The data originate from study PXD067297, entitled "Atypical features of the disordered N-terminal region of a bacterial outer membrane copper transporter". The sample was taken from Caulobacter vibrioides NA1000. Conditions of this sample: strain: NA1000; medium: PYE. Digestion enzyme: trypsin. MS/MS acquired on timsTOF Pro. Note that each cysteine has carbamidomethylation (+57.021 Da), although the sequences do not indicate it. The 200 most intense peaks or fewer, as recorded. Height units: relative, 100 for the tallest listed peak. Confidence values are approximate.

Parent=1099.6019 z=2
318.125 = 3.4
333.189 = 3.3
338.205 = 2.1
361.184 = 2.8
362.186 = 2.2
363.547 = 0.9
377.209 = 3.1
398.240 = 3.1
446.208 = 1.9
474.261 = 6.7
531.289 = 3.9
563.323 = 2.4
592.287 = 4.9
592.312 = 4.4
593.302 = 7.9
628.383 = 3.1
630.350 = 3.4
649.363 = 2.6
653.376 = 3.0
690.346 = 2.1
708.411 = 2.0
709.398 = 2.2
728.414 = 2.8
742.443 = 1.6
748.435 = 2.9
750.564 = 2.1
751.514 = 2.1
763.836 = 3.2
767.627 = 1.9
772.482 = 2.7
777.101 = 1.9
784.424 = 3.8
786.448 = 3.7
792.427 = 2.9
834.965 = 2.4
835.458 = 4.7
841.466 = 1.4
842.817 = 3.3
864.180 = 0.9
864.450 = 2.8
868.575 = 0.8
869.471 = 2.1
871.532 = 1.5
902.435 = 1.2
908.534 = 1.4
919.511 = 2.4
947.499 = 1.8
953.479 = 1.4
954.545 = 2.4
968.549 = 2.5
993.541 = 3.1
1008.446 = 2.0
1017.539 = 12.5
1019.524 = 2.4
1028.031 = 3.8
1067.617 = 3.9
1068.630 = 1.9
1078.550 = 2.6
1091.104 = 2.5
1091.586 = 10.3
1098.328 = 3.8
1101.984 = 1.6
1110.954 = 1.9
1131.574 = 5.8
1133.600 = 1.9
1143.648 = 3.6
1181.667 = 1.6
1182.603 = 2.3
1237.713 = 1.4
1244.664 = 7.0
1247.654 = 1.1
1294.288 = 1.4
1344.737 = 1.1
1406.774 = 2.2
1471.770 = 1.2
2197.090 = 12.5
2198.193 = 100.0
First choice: VNFLGPVQVLNPGATVSQTTR
Posterior probability: 0.90
Formula: C97H160N28O30; Theoretical neutral mass: 2197.1855 Da; Error: +1.7 ppm; Intensity explained: 52%; Source protein: Membrane protein insertase YidC (yidC, B8H1E8); Protein positions: 300-320; Organism: Caulobacter vibrioides; Peptide ends: one end was not made by the enzyme; Order not fixed by the main ion series: V1-F3, P6-V7, Q8-V9, P12-A14, T15-V16, S17-Q18, T19-R21
What each peak is: 2198.193: prec, 1017.539: y10, 1244.664: y12, 474.261: b4, 1131.574: y11, 592.312: y5, 1067.617: b10, 531.289: b5, 333.189: a3, 377.209: y3, 792.427: y7, 361.184: b3, 1091.104: prec-NH3++, 919.511: y18++, 954.545: b9, 709.398: b7-H2O, 1406.774: b14, 1068.630: b10 M+1, 1181.667: b11, 1471.770: y14